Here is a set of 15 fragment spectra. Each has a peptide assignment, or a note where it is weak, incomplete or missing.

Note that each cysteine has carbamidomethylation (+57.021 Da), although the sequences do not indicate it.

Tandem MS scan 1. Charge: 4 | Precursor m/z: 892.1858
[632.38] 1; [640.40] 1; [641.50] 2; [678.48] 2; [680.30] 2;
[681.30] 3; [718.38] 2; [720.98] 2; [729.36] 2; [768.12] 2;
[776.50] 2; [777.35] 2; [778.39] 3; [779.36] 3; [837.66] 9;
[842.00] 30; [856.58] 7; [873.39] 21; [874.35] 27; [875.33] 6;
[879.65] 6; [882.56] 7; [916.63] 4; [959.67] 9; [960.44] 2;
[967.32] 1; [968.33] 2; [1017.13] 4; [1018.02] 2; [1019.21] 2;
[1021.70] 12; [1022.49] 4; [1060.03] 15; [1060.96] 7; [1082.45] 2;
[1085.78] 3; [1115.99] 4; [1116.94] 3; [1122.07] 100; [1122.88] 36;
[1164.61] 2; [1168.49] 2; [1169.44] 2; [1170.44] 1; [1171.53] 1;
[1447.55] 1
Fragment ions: -
Potential peptides: not identified
Measured neutral mass: 3564.714 Da

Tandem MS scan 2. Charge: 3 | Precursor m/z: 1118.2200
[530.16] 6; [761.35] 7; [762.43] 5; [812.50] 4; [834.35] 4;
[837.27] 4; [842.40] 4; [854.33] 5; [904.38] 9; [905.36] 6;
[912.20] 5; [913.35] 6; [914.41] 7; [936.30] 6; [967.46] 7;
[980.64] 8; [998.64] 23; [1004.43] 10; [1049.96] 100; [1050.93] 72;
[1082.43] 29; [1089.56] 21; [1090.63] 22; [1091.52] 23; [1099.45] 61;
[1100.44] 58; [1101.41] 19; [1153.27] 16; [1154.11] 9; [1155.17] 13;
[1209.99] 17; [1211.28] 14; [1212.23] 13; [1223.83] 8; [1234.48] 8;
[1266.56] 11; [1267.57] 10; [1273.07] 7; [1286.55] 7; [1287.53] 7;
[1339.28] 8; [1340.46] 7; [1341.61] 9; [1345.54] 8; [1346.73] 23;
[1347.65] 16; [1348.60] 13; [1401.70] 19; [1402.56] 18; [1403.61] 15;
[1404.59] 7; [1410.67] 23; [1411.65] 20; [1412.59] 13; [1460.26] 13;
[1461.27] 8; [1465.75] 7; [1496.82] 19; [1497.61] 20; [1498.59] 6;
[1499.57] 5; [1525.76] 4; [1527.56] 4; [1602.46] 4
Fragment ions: y(11) = 1286.55; y(20)^2+ = 1090.63; y(21)^2+ = 1155.17; b(5) = 530.16; y(24)-H2O^2+ = 1339.28; b(8)-NH3 = 914.41; b(16)-H2O^2+ = 904.38; b(23)-H2O^2+ = 1209.99
Potential peptides:
1. SDPMVQCIIEESGEHIIAGAGELHLEICLK[+4.0251] (85%)
Mods: a SILAC label on K30; Precursor mass error: -2.1 ppm; Explained intensity: 9%; Measured neutral mass: 3351.638 Da; Order taken from the database: S1-V5, Q6-I9, E11-G19, A20-K30

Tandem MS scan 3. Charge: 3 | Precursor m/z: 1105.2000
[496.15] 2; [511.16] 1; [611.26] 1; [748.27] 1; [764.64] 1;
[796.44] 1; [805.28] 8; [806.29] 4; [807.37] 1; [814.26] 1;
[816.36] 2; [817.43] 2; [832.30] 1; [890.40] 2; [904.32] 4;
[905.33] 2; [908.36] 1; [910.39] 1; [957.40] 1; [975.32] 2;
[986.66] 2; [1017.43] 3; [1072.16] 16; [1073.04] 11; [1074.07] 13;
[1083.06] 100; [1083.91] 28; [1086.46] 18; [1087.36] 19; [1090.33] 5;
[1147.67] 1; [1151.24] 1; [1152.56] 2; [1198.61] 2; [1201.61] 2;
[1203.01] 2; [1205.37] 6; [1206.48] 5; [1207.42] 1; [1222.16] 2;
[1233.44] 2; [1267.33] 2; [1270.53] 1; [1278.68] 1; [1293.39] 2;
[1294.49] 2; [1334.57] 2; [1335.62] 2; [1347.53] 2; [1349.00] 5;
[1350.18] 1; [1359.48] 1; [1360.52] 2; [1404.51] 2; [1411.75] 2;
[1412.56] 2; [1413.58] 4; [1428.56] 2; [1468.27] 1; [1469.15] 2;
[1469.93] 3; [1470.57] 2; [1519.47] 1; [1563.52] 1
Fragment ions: y(23)^2+ = 1203.01; y(25)^2+ = 1349.00; y(26)^2+ = 1413.58; y(30)^3+ = 1086.46; b(13) = 1412.56
Potential peptides:
1. GFAVLEYETAEMAEEAQQQADGLSLGGSHLR[+6.0201] (90%)
Mods: a heavy SILAC label on R31; Precursor mass error: +3.5 ppm; Explained intensity: 9%; Measured neutral mass: 3312.578 Da; Order taken from the database: F2-L5, Y7-E8, T9-A13, E14-R31

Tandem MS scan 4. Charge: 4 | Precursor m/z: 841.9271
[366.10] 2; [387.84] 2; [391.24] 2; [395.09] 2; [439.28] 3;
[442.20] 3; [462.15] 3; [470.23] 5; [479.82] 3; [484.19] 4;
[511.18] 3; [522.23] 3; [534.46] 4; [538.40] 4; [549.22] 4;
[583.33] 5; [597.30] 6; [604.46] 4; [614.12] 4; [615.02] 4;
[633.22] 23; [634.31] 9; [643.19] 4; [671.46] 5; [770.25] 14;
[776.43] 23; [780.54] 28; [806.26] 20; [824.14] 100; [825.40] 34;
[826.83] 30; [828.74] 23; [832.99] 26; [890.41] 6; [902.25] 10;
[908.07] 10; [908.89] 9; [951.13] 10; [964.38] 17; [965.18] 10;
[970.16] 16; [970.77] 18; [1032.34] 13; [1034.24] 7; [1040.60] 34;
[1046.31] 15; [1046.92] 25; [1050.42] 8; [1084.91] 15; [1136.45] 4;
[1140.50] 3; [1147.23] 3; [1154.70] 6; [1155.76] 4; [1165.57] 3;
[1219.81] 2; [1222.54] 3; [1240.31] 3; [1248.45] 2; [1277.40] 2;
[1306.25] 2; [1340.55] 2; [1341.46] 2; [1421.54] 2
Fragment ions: -
Potential peptides: no reliable match
Measured neutral mass: 3363.679 Da

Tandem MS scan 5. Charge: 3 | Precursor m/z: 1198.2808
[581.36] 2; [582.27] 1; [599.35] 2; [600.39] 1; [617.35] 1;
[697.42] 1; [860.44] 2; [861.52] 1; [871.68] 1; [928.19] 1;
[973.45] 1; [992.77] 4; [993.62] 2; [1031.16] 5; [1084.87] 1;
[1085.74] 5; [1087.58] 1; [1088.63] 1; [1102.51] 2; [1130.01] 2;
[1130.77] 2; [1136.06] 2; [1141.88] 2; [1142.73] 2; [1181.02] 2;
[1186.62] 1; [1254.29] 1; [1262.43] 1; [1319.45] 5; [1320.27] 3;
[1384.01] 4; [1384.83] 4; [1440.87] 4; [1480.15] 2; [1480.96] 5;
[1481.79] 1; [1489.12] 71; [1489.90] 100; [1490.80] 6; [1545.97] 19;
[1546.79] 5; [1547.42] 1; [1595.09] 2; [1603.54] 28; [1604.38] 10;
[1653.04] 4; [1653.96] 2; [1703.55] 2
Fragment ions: y(7) = 860.44; y(18)^2+ = 1141.88; y(21)^2+ = 1319.45; y(22)^2+ = 1384.01; y(24)^2+ = 1489.12; y(7) M+1 = 861.52
Potential peptides:
1. TSTVDLPIENQLLWQIDR[+10.0083]EMLNLYIENEGK[+8.0142] (90%)
Mods: a heavy SILAC label on R18 and a heavy SILAC label on K30; Precursor mass error: -1.2 ppm; Explained intensity: 26%; Measured neutral mass: 3591.821 Da; Order taken from the database: T1-L6, P7-I8, N10-L12, L13-L23, Y24-K30

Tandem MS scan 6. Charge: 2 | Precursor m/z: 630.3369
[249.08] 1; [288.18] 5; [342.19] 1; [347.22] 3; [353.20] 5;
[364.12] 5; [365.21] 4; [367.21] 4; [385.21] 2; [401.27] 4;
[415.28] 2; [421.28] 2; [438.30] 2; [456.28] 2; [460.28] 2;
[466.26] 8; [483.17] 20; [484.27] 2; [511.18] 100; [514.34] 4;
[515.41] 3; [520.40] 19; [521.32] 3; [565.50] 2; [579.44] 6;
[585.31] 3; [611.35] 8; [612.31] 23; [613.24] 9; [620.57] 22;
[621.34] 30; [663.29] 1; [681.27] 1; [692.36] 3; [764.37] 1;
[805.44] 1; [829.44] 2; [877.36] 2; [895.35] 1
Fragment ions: y(5) = 579.44; y(6) = 692.36; b(6) = 681.27; y(3)-H2O = 347.22; y(4)-H2O = 460.28; b(8)-H2O = 877.36; a(3) = 288.18; p-H2O^2+ = 621.34
Potential peptides:
1. ESVDHLTIPSR[+6.0201] (80%)
Measured neutral mass: 1258.659 Da

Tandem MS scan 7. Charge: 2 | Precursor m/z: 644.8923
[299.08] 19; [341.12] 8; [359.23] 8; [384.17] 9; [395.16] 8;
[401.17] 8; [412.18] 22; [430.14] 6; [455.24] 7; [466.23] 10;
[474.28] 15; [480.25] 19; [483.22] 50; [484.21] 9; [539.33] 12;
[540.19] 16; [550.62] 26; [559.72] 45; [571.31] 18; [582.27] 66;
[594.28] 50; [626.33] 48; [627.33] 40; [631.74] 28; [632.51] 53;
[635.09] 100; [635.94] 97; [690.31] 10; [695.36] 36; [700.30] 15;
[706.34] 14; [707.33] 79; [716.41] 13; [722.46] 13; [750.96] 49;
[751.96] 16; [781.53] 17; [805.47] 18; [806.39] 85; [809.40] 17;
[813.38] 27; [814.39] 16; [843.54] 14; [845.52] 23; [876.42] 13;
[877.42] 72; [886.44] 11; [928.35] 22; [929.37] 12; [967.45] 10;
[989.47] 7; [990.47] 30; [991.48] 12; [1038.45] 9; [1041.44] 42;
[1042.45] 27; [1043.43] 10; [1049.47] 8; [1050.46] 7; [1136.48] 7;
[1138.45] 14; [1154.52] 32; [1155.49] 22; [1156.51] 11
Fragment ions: y(4) = 480.25; y(5) = 594.28; y(6) = 707.33; y(7) = 806.39; y(8) = 877.42; y(9) = 990.47; y(10)^2+ = 559.72; b(3) = 299.08; b(4) = 412.18; b(5) = 483.22; b(6) = 582.27; b(7) = 695.36; b(8) = 809.40; b(11) = 1138.45; y(6)-NH3 = 690.31; y(8)-H2O^2+ = 430.14; b(4)-NH3 = 395.16; b(5)-NH3 = 466.23; a(4) = 384.17; a(5) = 455.24; b(5) M+1 = 484.21
Potential peptides:
1. VAQLAVINSLEK[+4.0251] (99%)
Mods: a SILAC label on K12; Precursor mass error: +0.0 ppm; Explained intensity: 40%; Measured neutral mass: 1287.770 Da; Order taken from the database: V1-A2, S9-E11

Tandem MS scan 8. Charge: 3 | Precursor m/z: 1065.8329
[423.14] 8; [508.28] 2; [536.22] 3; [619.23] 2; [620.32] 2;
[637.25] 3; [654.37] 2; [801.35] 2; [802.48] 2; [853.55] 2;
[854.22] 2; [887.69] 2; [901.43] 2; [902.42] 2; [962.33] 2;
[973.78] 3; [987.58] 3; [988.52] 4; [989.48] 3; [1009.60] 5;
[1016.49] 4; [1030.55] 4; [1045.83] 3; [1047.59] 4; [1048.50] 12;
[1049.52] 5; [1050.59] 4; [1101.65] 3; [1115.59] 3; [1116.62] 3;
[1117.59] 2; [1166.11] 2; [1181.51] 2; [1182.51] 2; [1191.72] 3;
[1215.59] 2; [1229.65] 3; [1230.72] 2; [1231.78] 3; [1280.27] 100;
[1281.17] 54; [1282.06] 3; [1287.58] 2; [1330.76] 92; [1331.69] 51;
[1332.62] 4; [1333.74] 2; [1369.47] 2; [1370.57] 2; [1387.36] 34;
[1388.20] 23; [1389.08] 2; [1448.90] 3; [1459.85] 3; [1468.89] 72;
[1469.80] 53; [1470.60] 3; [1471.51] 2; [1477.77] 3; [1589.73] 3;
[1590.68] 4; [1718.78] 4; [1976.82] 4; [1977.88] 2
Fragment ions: y(8) = 1181.51; y(11) = 1590.68; y(15)^2+ = 1009.60; y(18)^2+ = 1166.11; y(20)^2+ = 1280.27; y(21)^2+ = 1330.76; y(21)^3+ = 887.69; y(22)^2+ = 1387.36; y(23)^2+ = 1468.89; b(3) = 423.14; b(4) = 536.22; b(5) = 637.25; b(19)^2+ = 1182.51; y(23)-H2O^2+ = 1459.85; b(9)-H2O = 1047.59; b(9)-NH3 = 1048.50; b(9)-NH3 M+1 = 1049.52
Potential peptides:
1. CVYITPMEALAEQVYMDWYEK[+4.0251]FQDR[+6.0201] (90%)
Mods: a SILAC label on K21 and a heavy SILAC label on R25; Precursor mass error: -0.9 ppm; Explained intensity: 55%; Measured neutral mass: 3194.477 Da; Order taken from the database: C1-V2, P6-M7, E8-L10, A11-V14, Y15-D17, W18-Y19, E20-R25

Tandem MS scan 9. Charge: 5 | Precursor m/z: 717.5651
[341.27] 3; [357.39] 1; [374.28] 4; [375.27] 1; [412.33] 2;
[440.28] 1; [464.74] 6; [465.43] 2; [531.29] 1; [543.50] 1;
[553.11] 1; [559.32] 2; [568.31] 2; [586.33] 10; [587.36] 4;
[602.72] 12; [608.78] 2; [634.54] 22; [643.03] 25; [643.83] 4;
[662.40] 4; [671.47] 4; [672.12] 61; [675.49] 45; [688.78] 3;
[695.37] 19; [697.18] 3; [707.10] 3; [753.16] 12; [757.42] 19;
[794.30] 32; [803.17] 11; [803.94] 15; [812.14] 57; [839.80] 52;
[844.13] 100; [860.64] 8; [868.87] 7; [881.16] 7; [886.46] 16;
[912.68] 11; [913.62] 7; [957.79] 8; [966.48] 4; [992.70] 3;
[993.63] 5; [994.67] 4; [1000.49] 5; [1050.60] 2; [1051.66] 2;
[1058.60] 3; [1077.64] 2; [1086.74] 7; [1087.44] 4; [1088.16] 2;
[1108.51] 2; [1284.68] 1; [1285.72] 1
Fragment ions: -
Potential peptides: none found
Measured neutral mass: 3582.789 Da

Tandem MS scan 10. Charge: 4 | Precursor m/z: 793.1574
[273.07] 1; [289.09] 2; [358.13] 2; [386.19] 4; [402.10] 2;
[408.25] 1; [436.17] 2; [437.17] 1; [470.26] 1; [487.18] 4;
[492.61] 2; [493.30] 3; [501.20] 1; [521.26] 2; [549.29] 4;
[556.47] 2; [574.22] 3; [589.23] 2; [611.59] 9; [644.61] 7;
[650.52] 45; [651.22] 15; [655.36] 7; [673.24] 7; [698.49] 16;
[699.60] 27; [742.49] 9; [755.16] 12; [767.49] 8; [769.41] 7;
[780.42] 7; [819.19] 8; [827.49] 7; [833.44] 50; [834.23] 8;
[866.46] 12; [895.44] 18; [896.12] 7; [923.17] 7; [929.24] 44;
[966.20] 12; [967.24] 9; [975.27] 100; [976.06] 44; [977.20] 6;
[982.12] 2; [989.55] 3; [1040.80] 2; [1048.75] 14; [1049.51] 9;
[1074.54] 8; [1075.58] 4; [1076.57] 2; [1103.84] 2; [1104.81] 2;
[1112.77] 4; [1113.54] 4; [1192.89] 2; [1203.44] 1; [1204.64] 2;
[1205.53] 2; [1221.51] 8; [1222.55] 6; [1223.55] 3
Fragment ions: y(10)^2+ = 549.29; y(13)^2+ = 698.49; y(14)^2+ = 755.16; y(15)^2+ = 819.19; y(18)^2+ = 975.27; y(18)^3+ = 650.52; y(19)^2+ = 1048.75; y(19)^3+ = 699.60; y(20)^2+ = 1112.77; y(20)^3+ = 742.49; y(22)^3+ = 833.44; y(23)^3+ = 866.46; y(24)^3+ = 895.44; y(25)^3+ = 929.24; b(3) = 273.07; b(4) = 386.19; b(5) = 487.18; b(7) = 673.24; b(10) = 1074.54; b(11) = 1221.51; b(11)^2+ = 611.59; b(14)^2+ = 767.49; y(18)-H2O^2+ = 966.20; b(7)-H2O = 655.36; b(8)-NH3 = 769.41; b(10) M+1 = 1075.58; b(11) M+1 = 1222.55
Potential peptides:
1. ASNITSVLCQFPSQQIANILDSHAATLNR (99%)
Mods: only the fixed ones; Precursor mass error: +0.6 ppm; Explained intensity: 71%; Measured neutral mass: 3168.600 Da; Order taken from the database: A1-N3, L8-C9, P12-Q14, A17-I19, L20-R29

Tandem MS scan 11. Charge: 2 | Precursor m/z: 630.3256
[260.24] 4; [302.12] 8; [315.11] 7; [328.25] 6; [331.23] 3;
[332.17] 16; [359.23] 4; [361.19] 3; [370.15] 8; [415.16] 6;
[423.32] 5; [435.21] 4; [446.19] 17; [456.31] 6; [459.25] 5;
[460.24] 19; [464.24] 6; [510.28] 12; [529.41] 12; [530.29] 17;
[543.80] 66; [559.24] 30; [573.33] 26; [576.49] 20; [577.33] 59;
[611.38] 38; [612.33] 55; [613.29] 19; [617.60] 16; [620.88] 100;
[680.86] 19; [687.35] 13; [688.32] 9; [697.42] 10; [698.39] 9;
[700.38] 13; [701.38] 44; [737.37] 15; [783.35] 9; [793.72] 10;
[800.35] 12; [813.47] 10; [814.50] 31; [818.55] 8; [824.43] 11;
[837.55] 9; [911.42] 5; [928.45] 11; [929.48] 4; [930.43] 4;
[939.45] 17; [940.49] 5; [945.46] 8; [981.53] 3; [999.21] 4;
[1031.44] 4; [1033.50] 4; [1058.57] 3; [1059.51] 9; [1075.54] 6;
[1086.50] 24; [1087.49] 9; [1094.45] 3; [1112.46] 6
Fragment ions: y(2) = 332.17; y(3) = 460.24; y(4) = 573.33; y(5) = 701.38; y(6) = 814.50; y(7) = 945.46; y(8) = 1059.51; y(8)^2+ = 530.29; b(3) = 315.11; b(4) = 446.19; b(5) = 559.24; b(6) = 687.35; b(7) = 800.35; b(8) = 928.45; b(9) = 1075.54; b(7)-NH3 = 783.35; b(8)-NH3 = 911.42; b(9)-NH3 = 1058.57; p-H2O^2+ = 620.88; b(8) M+1 = 929.48
Potential peptides:
1. AENMIQLQFR[+10.0083] (99%)
Mods: a heavy SILAC label on R10; Precursor mass error: -0.1 ppm; Explained intensity: 40%; Measured neutral mass: 1258.637 Da; Order taken from the database: A1-E2

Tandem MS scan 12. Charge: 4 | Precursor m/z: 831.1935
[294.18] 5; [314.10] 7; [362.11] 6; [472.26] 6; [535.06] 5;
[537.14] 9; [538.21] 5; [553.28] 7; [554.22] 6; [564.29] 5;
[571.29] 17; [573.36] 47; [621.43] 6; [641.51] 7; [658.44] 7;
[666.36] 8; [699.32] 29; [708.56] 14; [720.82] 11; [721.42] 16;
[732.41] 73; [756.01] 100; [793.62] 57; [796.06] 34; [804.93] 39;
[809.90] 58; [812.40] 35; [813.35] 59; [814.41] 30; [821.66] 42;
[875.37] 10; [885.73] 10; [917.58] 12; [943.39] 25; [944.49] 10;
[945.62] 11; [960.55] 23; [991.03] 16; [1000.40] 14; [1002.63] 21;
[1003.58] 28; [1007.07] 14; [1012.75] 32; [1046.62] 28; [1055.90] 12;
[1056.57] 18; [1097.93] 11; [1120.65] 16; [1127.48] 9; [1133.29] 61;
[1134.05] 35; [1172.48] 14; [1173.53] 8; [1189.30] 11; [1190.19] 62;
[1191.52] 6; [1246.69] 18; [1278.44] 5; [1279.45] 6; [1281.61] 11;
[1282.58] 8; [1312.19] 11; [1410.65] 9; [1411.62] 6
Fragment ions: y(2) = 314.10; y(4) = 571.29; y(5) = 699.32; y(7) = 943.39; y(7)^2+ = 472.26; y(8) = 1056.57; y(9) = 1127.48; y(9)^2+ = 564.29; y(27)^3+ = 1055.90; b(7) = 666.36; b(20)^2+ = 1097.93; b(20)^3+ = 732.41; b(22)^2+ = 1190.19; b(23)^2+ = 1246.69; b(24)^2+ = 1312.19; b(26)^3+ = 960.55; b(27)^3+ = 1003.58; b(28)^3+ = 1046.62; y(6)-NH3 = 813.35; y(6)-NH3 M+1 = 814.41; y(7) M+1 = 944.49
Potential peptides:
1. VGEPVALSEEER[+10.0083]LK[+8.0142]LAQQQAALLMQQEER[+10.0083] (99%)
Mods: a heavy SILAC label on R12, a heavy SILAC label on K14 and a heavy SILAC label on R29; Precursor mass error: +1.7 ppm; Explained intensity: 36%; Measured neutral mass: 3320.745 Da; Order taken from the database: V1-G2, E3-L7, S8-A20

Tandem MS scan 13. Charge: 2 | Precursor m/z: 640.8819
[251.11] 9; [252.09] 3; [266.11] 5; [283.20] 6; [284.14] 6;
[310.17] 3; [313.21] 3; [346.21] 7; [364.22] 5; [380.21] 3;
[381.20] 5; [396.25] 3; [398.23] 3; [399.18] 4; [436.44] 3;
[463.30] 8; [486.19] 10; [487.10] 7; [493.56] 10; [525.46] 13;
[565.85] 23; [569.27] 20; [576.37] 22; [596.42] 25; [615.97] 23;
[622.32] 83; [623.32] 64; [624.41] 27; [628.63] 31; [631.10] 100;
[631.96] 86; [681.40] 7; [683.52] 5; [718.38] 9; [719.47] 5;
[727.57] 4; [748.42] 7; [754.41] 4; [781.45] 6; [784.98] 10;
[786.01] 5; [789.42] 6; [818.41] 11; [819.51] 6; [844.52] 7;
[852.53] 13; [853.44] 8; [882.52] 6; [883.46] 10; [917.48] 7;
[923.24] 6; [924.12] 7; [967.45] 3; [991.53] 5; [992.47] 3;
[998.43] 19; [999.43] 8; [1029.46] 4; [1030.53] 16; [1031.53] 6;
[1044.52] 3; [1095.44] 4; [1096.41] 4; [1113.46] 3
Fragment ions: y(3) = 380.21; y(5)^2+ = 313.21; y(6) = 754.41; y(7) = 883.46; y(9) = 1095.44; b(4) = 398.23; b(10)^2+ = 565.85; b(4)-NH3 = 381.20; b(10)-NH3 = 1113.46; b(9) or y(8) = 998.43; y(9) M+1 = 1096.41
Potential peptides:
1. GQPDEELK[+4.0251]PK[+4.0251]K[+4.0251] (35%)
Measured neutral mass: 1279.749 Da

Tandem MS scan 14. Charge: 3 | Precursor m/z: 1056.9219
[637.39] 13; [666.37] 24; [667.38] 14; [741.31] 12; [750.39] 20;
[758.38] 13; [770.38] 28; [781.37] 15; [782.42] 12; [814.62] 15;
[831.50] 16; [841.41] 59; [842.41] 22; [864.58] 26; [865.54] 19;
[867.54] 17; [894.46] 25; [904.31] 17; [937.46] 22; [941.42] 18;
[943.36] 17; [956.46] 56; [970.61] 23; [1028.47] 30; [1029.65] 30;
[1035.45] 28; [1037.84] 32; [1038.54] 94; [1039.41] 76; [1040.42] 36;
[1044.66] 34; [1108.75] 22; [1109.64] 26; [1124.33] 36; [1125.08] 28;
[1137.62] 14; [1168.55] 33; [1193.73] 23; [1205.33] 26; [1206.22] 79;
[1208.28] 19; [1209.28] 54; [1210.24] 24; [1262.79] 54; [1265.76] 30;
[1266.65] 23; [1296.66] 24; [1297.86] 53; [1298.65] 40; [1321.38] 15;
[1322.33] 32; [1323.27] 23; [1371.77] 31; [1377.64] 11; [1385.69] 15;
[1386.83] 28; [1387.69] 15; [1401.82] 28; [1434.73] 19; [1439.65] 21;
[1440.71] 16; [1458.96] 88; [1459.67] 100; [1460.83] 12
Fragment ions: y(7) = 770.38; y(8) = 841.41; y(9) = 956.46; y(11) = 1168.55; y(12) = 1296.66; y(20)^2+ = 1124.33; y(21)^2+ = 1206.22; y(22)^2+ = 1262.79; y(24)^2+ = 1371.77; b(7) = 758.38; b(16)^2+ = 937.46; b(25)^2+ = 1401.82; b(26)^2+ = 1459.67; b(7)-NH3 = 741.31; b(8)-NH3 = 904.31; b(9)-H2O = 1035.45; y(8) M+1 = 842.41
Potential peptides:
1. LANQFAIYK[+4.0251]PVTDFFLQLVDAGK[+4.0251]VDDAR[+6.0201] (90%)
Mods: a SILAC label on K9, a SILAC label on K23 and a heavy SILAC label on R28; Precursor mass error: +7.5 ppm; Explained intensity: 33%; Measured neutral mass: 3167.744 Da; Order taken from the database: L1-Q4, F5-A6, K9-L16, L18-V19, G22-D25, A27-R28

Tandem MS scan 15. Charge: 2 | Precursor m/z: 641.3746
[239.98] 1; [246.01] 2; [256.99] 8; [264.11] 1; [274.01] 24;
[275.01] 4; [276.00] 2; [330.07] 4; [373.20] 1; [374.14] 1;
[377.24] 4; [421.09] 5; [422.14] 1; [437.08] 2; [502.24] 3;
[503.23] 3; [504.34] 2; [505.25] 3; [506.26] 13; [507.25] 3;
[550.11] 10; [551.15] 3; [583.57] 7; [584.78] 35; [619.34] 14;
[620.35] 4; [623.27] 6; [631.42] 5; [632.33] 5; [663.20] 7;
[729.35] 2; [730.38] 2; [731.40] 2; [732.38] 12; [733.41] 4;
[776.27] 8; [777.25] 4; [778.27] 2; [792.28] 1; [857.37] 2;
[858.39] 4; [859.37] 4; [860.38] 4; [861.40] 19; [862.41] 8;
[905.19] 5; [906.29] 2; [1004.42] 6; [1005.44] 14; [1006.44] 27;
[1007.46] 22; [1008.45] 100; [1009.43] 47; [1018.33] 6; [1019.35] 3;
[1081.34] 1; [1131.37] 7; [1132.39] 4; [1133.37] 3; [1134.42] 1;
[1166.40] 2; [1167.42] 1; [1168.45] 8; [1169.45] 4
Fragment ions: y(2) = 264.11; y(3) = 377.24; y(4) = 506.26; y(5) = 619.34; y(6) = 732.38; y(7) = 861.40; y(8) = 1008.45; y(9) = 1168.45; y(9)^2+ = 584.78; b(2) = 274.01; b(3) = 421.09; b(4) = 550.11; b(5) = 663.20; b(6) = 776.27; b(7) = 905.19; b(8) = 1018.33; b(9) = 1131.37; b(2)-NH3 = 256.99; p-H2O^2+ = 632.33; b(3) M+1 = 422.14; y(4) M+1 = 507.25; b(4) M+1 = 551.15; y(5) M+1 = 620.35; y(6) M+1 = 733.41; b(6) M+1 = 777.25; y(7) M+1 = 862.41; b(7) M+1 = 906.29; y(8) M+1 = 1009.43; b(8) M+1 = 1019.35; b(9) M+1 = 1132.39; y(9) M+1 = 1169.45
Potential peptides:
1. ICFELLELLK[+4.0251] (99%)
Mods: a SILAC label on K10; Precursor mass error: -0.4 ppm; Explained intensity: 72%; Measured neutral mass: 1280.735 Da; Order taken from the database: none

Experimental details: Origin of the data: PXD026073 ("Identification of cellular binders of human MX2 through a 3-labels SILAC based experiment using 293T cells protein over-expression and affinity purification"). The sample is from Homo sapiens. Protease used: trypsin. The instrument was LTQ Orbitrap Velos. Fragment m/z values are accurate only to about 0.5.